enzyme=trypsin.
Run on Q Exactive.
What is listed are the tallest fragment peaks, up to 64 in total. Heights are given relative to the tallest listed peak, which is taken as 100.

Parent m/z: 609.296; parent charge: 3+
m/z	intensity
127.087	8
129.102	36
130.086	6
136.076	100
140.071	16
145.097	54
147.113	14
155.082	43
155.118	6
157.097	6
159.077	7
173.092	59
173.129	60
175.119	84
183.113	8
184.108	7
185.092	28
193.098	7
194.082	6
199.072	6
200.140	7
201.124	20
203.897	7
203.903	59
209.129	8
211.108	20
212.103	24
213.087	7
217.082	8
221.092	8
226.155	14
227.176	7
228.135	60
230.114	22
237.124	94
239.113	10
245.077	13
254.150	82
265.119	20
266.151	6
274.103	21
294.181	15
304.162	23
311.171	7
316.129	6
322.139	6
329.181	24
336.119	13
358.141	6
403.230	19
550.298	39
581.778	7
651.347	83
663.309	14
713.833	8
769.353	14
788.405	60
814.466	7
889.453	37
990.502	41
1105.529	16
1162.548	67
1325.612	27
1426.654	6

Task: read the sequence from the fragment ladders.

The precursor m/z of 609.296 at charge 3+ translates to a neutral mass of 1824.866 Da.

y ions: C-terminus first, starting mass water plus a proton (19.018):
y1 175.119: +156.101 = R
y2 304.162: +129.043 = E
y3 403.230: +99.068 = V
y4 550.298: +147.068 = F
y5 651.347: +101.049 = T
y6 788.405: +137.058 = H
y7 889.453: +101.048 = T
y8 990.502: +101.049 = T
y9 1105.529: +115.027 = D
y10 1162.548: +57.019 = G
y11 1325.612: +163.064 = Y
y12 1426.654: +101.042 = T
Subtract the last y ion from the whole peptide (MH+): 399.22 = a gap of unknown composition

Reading, N- to C-terminus: (399.22 Da)TYGDTTHTFVER (unresolved stretches are given as masses).

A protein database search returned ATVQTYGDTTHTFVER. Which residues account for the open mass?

- ATVQ: calculated 399.212, observed 399.22
The peptide's calculated mass is 1824.864 Da.

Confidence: 99%
Annotation: immonium Y (136.076), a2 (145.097), b2-18 (155.082), b2 (173.092), internal-TV-28 (173.129), y1 (175.119), internal-TV-18 (183.113), internal-YG-28 (193.098), internal-DT-18 (199.072), internal-VQ-28 (200.140), internal-TV (201.124), internal-QT-18 (212.103), internal-DT (217.082), internal-YG (221.092), internal-VQ (228.135), internal-QT (230.114), internal-TY-28 (237.124), internal-TH (239.113), b3-18 (254.150), internal-TY (265.119), internal-GDT (274.103), y2 (304.162), internal-TVQ-18 (311.171), internal-TYG (322.139), internal-TVQ (329.181), internal-YGD (336.119), y3 (403.230), y4 (550.298), y10(2+) (581.778), y5 (651.347), y11(2+) (663.309), y12(2+) (713.833), y13-17(2+) (769.353), y6 (788.405), y7 (889.453), y8 (990.502), y9 (1105.529), y10 (1162.548), y11 (1325.612), y12 (1426.654)